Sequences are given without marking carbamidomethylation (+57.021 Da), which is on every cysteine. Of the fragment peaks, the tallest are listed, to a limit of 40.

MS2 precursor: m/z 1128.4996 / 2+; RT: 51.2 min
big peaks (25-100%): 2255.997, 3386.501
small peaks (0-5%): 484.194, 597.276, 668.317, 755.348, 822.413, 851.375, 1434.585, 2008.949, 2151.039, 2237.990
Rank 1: SCHVLASNSEFSDPCVGVYK (confidence 90%)
PTMs: only the fixed ones | Elemental formula: C96H146N26O33S2 | Monoisotopic mass: 2254.9987 Da | Precursor error: -6.2 ppm | Measured neutral mass: 2254.985 Da | Residues the ladder does not order: S1-C2, H3-V4, N8-D13, P14-K20
Peaks accounted for:
484.194,b4
597.276,b5
668.317,b6
755.348,b7
822.413,y7
851.375,b8-H2O
1434.585,b13
2008.949,y18
2255.997,prec

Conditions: Protease used: trypsin. The peptides were measured on timsTOF Pro.